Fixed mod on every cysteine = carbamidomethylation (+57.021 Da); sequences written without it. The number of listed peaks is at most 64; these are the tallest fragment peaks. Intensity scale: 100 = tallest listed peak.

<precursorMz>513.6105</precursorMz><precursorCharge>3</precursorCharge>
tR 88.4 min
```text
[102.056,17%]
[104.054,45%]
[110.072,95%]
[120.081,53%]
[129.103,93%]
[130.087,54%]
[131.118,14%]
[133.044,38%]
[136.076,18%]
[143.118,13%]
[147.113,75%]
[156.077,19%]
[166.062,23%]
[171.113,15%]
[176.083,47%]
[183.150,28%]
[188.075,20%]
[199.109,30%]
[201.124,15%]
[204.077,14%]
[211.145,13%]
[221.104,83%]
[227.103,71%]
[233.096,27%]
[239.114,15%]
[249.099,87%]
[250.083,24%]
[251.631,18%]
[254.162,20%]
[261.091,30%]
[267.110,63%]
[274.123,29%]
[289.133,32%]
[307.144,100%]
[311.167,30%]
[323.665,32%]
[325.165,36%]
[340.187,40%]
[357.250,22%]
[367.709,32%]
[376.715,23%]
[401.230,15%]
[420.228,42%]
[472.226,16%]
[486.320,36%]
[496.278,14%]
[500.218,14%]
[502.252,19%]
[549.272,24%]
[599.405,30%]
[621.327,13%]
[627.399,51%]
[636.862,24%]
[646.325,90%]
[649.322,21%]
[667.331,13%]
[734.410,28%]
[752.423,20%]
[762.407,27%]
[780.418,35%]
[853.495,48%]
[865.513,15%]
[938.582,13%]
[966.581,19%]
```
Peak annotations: [(147.113, "y1 +K"), (307.144, "y2 +C"), (420.228, "y3 +L"), (549.272, "y4 +E"), (646.325, "y5 +P"), (323.665, "y5^2+"), (636.862, "y10^2+"), (267.110, "b2 +EH"), (667.331, "b5 +PRF"), (780.418, "b6 +L"), (129.103, "y1-H2O"), (130.087, "y1-NH3"), (289.133, "y2-H2O"), (249.099, "b2-H2O"), (502.252, "b4-H2O"), (251.631, "b4-H2O^2+"), (649.322, "b5-H2O"), (325.165, "b5-H2O^2+"), (762.407, "b6-H2O"), (102.056, "a1"), (239.114, "a2"), (752.423, "a6"), (183.150, "internal-IP-CO"), (199.109, "internal-PE-CO"), (211.145, "internal-IP"), (227.103, "internal-PE"), (254.162, "internal-PR"), (274.123, "internal-LC"), (340.187, "internal-IPE"), (401.230, "internal-PRF"), (500.218, "internal-PELC"), (627.399, "internal-PRFLI"), (110.072, "imm. H"), (120.081, "imm. F"), (133.044, "imm. C(cam)")]
Best candidate: EHPRFLIPELCK
Confidence: 0.99
Competing matches: nothing close
Elemental formula: C70H111N19O18S
Calculated mass: 1537.8075 Da
Bond coverage: 8 of 11
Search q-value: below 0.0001
Species: Mus musculus
Observed mass: 1537.810 Da

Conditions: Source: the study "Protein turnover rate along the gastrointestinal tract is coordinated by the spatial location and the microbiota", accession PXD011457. The sample comes from Mus musculus. The study measures protein turnover and expression of intestinal epithelial cell proteins in mice by in vivo stable isotope labelling over time. Five intestinal segments are compared, and germ-free mice are compared with conventionally raised mice. Recorded for this sample: fraction: SAX fraction pH 11. Proteolysis was carried out with trypsin. The technique used to fragment the peptides was HCD.